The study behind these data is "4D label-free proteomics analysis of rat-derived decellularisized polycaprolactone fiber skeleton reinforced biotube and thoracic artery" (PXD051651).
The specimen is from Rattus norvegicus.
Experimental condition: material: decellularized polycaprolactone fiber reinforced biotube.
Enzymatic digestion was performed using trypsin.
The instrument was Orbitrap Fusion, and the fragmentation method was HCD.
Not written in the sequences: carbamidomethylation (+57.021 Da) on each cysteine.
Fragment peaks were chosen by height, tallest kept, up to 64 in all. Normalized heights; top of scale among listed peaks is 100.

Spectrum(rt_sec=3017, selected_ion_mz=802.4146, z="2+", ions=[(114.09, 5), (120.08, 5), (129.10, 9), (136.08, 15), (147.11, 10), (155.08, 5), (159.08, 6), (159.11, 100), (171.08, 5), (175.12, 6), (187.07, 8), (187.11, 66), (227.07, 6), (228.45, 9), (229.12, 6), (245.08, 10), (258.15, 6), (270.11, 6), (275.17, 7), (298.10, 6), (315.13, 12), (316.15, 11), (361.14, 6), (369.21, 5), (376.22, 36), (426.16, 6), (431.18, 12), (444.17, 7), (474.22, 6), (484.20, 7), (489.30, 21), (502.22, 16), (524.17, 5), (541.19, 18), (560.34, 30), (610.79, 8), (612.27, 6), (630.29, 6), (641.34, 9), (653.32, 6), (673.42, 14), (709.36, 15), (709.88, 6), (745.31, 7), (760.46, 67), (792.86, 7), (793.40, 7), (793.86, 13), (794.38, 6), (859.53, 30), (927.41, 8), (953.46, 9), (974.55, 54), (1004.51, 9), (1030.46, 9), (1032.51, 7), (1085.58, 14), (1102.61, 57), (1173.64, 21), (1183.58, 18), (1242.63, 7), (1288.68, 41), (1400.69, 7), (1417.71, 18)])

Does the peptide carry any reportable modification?
No, there is none to report.

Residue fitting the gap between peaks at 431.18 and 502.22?
Taking the difference yields 71.04, in agreement with alanine (A), residue mass 71.04.

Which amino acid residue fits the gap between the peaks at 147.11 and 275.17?
That is a gap of 128.06, so it matches glutamine (Q) (residue mass 128.06).

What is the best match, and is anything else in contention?
SVEDAQDVSLALTQK, 99%

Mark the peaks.
147.11: y1
275.17: y2
376.22: y3
489.30: y4
560.34: y5
673.42: y6
760.46: y7
859.53: y8
974.55: y9
1102.61: y10
1173.64: y11
1288.68: y12
1417.71: y13
709.36: y13(2+)
187.11: b2
316.15: b3
431.18: b4
502.22: b5
745.31: b7
129.10: y1-H2O
258.15: y2-NH3
1085.58: y10-NH3
1400.69: y13-NH3
484.20: b5-H2O
612.27: b6-H2O
159.11: a2
474.22: a5
793.40: p-H2O(2+)
159.08: int(DA-CO)
187.07: int(DA)
227.07: int(ED-H2O)
229.12: int(VE)
245.08: int(ED)
315.13: int(DAQ)

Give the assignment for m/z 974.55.
At m/z 974.55: y9, corresponding to the last 9 residues (DVSLALTQK), charge 1+.

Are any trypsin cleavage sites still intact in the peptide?
No missed sites.